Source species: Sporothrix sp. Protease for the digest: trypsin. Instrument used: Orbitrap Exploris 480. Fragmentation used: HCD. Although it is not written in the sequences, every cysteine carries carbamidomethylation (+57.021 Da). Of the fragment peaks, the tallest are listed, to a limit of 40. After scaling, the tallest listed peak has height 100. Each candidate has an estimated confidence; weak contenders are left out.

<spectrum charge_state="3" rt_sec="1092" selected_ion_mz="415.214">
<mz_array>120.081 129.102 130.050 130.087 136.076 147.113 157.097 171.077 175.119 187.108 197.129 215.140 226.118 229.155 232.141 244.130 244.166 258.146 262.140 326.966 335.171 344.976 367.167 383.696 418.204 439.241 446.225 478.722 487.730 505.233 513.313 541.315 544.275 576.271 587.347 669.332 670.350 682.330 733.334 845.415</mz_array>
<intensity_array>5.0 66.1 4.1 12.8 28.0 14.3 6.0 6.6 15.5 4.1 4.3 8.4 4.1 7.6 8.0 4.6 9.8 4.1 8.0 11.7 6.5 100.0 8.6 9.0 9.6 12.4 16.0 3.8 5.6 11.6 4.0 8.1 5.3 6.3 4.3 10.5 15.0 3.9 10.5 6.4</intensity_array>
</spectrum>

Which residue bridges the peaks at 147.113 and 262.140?
Between the peaks lies a gap of 115.027, matching aspartate (D), for which the residue mass is 115.027.

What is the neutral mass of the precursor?
(m/z − 1.00728) × 3 = 1242.620 Da.

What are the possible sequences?
GVIETNRPDDK, 99%

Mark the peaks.
147.113 y_1 +K | 262.140 y_2 +D | 845.415 y_7 | 487.730 y_8 2+ +E | 544.275 y_9 2+ +I | 157.097 b_2 +GV | 130.087 y_1-NH3 | 244.130 y_2-H2O | 478.722 y_8-H2O 2+ | 129.102 a_2

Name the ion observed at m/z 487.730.
You are looking at y_8 2+ at m/z 487.730, which corresponds to the last 8 residues (ETNRPDDK), charge 2+.

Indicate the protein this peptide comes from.
Proteasome regulatory particle subunit (RPN7, A0ABP0APB2, Sporothrix eucalyptigena), residues 475 to 485; number of other genes with the same peptide: 1.

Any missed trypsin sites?
None present.

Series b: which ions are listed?
b2.